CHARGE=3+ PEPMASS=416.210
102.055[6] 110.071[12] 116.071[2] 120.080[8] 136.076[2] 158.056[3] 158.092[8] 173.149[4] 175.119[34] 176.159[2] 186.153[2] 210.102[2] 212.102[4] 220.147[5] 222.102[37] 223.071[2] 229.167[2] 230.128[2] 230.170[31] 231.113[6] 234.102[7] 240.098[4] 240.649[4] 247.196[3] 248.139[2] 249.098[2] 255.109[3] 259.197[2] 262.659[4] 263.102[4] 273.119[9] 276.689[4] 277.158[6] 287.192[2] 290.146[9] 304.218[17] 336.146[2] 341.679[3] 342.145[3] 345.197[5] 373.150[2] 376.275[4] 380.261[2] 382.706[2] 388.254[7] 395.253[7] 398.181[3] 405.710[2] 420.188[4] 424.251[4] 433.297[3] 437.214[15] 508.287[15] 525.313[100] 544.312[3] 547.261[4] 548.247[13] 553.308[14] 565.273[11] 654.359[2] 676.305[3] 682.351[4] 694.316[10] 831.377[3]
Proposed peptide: [TMT6plex]-WHEQFDR (almost certain, 99%)
Cleavages seen: 6 of 6; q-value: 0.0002; Protein match: Serpin B8 (SERPINB8, A0A8C0NEL7); Protein's organism: Canis lupus; Stretches of unproven order: none
Peak annotations: 525.31 a2, 175.12 y1, 230.17 intact tag, 437.21 y3, 553.31 b2, 548.25 y4-NH3, 110.07 immonium H, 565.27 y4, 694.32 y5, 273.12 y2-NH3, 290.15 y2, 120.08 immonium F, 158.09 y1-NH3, 388.25 a1, 277.16 b2 2+, 102.06 immonium E, 420.19 y3-NH3, 682.35 b3, 263.10 internal FD, 547.26 y4-H2O, 341.68 b3 2+, 676.31 y5-H2O, 831.38 y6, 405.71 b4 2+, 210.10 y3-H2O 2+, 654.36 a3

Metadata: Species: Canis lupus familiaris. Sample details: strain: MDCK-II. Protein cleavage by trypsin. MS used: Orbitrap Fusion Lumos.